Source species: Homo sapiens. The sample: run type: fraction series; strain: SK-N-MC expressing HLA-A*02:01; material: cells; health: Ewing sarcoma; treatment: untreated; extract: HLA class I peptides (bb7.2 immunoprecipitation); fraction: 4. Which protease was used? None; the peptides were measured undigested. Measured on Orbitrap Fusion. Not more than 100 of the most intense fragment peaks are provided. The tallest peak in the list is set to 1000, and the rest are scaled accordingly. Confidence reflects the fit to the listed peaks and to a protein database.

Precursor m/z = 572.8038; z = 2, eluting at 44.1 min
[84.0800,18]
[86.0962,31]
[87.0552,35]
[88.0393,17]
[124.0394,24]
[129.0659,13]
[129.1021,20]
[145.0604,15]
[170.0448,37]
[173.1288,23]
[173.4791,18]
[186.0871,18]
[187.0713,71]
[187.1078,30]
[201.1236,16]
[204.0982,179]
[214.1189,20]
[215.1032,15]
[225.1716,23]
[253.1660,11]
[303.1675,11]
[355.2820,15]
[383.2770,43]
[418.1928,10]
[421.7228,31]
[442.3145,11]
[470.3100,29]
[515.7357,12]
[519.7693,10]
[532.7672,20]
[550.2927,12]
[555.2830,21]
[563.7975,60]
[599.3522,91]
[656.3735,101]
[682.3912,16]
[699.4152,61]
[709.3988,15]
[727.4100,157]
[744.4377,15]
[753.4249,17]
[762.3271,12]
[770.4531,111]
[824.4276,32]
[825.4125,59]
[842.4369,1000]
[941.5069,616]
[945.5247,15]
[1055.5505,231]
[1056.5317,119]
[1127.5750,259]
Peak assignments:
y(2): 204.0982
y(3): 303.1675
y(4): 418.1928
y(8): 762.3271
b(3): 383.2770
b(4): 470.3100
b(5): 599.3522
b(6): 656.3735
b(7): 727.4100
b(8): 842.4369
b(8)²⁺: 421.7228
b(9): 941.5069
b(10): 1055.5505
y(2)-H2O: 186.0871
y(2)-NH3: 187.0713
b(2)-NH3: 253.1660
b(7)-H2O: 709.3988
b(8)-H2O: 824.4276
b(8)-NH3: 825.4125
b(10)-NH3²⁺: 519.7693
a(3): 355.2820
a(4): 442.3145
a(7): 699.4152
prec-H2O²⁺: 563.7975
internal GA: 129.0659
internal LS-CO: 173.1288
internal DV-CO: 187.1078
internal LS: 201.1236
internal VN: 214.1189
internal DV: 215.1032
Imm-L/I: 86.0962
Imm-N: 87.0552
Imm-D: 88.0393
Interpretation: RLLSEGADVNA
Assignment confidence: high
Could also be: none
Modified residues: none
Calculated monoisotopic mass: 1143.5884 Da
Share of listed intensity explained: 80%
Bond coverage: 8 of 10
Protein match: Mitochondrial disaggregase (CLPB, Q9H078)
Protein positions: 152-162
Taxon: Homo sapiens
Measured neutral mass: 1143.593 Da